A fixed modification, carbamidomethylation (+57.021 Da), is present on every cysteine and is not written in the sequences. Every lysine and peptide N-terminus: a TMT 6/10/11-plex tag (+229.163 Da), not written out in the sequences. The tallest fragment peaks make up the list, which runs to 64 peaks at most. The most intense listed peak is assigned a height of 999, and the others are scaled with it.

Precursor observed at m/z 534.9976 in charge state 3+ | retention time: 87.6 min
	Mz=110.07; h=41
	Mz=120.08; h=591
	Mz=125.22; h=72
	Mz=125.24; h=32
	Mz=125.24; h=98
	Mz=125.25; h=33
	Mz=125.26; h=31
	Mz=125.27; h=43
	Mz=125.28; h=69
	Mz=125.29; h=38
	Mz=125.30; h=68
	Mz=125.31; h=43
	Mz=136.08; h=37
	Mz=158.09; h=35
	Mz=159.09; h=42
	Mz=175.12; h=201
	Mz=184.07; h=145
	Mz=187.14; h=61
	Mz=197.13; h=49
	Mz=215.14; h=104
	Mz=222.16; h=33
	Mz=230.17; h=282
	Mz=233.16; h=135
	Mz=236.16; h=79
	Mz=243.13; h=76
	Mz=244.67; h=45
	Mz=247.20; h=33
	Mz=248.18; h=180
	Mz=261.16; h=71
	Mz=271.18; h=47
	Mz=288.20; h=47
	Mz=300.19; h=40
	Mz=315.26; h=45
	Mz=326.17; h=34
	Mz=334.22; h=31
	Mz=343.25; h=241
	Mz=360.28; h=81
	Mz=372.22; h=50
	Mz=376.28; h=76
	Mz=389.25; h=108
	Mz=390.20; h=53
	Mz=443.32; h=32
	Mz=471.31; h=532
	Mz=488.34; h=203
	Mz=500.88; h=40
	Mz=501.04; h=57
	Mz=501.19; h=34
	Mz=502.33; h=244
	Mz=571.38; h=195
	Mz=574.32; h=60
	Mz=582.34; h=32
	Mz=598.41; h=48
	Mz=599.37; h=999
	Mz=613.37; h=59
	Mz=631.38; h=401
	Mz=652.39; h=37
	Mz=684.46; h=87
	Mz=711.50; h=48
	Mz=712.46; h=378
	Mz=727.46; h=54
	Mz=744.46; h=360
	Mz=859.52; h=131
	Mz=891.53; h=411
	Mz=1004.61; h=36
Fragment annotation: 175.12 -> y1; 288.20 -> y2; 389.25 -> y3; 502.33 -> y4; 631.38 -> y5; 744.46 -> y6; 891.53 -> y7; 1004.61 -> y8; 343.25 -> b1; 471.31 -> b2; 599.37 -> b3; 712.46 -> b4; 859.52 -> b5; 158.09 -> y1-17; 271.18 -> y2-17; 372.22 -> y3-17; 613.37 -> y5-18; 582.34 -> b3-17; 315.26 -> a1; 443.32 -> a2; 571.38 -> a3; 684.46 -> a4; 187.14 -> int. LT-28; 197.13 -> int. LT-18; 215.14 -> int. LT; 233.16 -> int. IF-28; 243.13 -> int. IE; 261.16 -> int. IF; 390.20 -> int. FIE; 120.08 -> imm(F); 230.17 -> tag ion
Candidate: LQQIFIELTLR
Confidence: 95%
Molecular formula: C72[13C]4H128N17[15N]O19 | Intensity explained: 75% | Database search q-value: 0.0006

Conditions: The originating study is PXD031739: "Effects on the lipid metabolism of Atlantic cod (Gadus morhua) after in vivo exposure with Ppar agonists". Sample source (organism): Gadus morhua. Sample details: material: liver. The digesting enzyme was trypsin. Acquisition details: instrument Q Exactive, fragmentation HCD.